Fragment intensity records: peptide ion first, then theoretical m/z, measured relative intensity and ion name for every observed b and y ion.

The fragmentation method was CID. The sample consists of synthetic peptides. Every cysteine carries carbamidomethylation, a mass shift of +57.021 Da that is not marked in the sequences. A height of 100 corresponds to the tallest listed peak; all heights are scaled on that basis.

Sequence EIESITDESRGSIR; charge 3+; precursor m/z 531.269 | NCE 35
175.119 2 y1
216.632 2 y4^2+
243.134 2 b2
288.203 3 y2
294.682 2 y5^2+
338.198 3 y6^2+
372.177 2 b3
375.235 2 y3
402.720 3 y7^2+
432.257 6 y4
459.209 1 b4
460.233 11 y8^2+
510.757 100 y9^2+
567.299 18 y10^2+
572.293 2 b5
580.775 2 b10^2+
609.286 2 b11^2+
610.815 33 y11^2+
652.802 3 b12^2+
673.340 3 b6
675.390 14 y6
709.344 1 b13^2+
731.878 2 y13^2+

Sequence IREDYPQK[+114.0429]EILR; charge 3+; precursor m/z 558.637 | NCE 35
175.119 7 y1
270.192 3 b2
288.203 14 y2
339.166 2 b5^2+
386.737 18 y5^2+
387.693 11 b6^2+
399.235 3 b3
401.287 23 y3
450.767 2 y6^2+
451.722 12 b7^2+
499.293 77 y7^2+
514.262 77 b4
530.330 60 y4
572.791 21 b8^2+
580.825 60 y8^2+
637.312 10 b9^2+
638.338 2 y9^2+
677.325 100 b5
693.854 11 b10^2+
702.859 2 y10^2+
750.396 11 b11^2+
772.468 38 y5
774.378 5 b6
780.910 9 y11^2+
900.526 9 y6
902.437 18 b7
997.579 2 y7

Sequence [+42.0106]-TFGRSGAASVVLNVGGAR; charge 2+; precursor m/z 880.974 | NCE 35
246.156 2 y2
291.134 3 b2
303.178 4 y3
348.155 9 b3
360.199 67 y4
439.212 2 b9^2+
442.769 11 y9^2+
459.267 37 y5
486.285 9 y10^2+
488.746 9 b10^2+
504.257 36 b4
521.804 8 y11^2+
538.280 7 b11^2+
557.322 22 y12^2+
573.310 34 y6
585.833 7 y13^2+
591.289 9 b5
594.822 8 b12^2+
629.349 5 y14^2+
648.310 12 b6
686.394 49 y7
701.378 22 b14^2+
707.400 18 y15^2+
719.347 20 b7
729.889 17 b15^2+
735.910 18 y16^2+
758.399 39 b16^2+
785.463 100 y8
790.384 24 b8
793.918 16 b17^2+
809.445 32 y17^2+
971.563 48 y10
976.485 47 b10
1042.600 65 y11
1075.553 71 b11
1113.637 23 y12
1170.659 50 y13
1188.637 34 b12
1257.691 83 y14
1302.680 27 b13
1401.749 72 b14
1458.770 8 b15
1515.791 6 b16
1586.828 36 b17
1617.882 2 y17

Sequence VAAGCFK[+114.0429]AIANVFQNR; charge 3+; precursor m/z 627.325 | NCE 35
242.150 6 b3
289.162 7 y2
299.171 2 b4
332.182 3 y5^2+
389.204 4 y6^2+
417.220 18 y3
424.708 5 b7^2+
459.202 8 b5
460.226 5 b8^2+
481.264 5 y8^2+
516.768 12 b9^2+
552.287 18 b10^2+
564.289 98 y4
606.270 17 b6
609.308 46 b11^2+
637.852 4 y10^2+
658.843 36 b12^2+
663.357 16 y5
711.386 15 y11^2+
732.377 9 b13^2+
777.400 44 y6
791.401 12 y12^2+
796.406 9 b14^2+
819.912 36 y13^2+
848.408 35 b7
853.428 7 b15^2+
855.431 100 y14^2+
890.949 18 y15^2+
919.445 7 b8
961.521 3 y8
1032.558 6 y9
1103.567 4 b10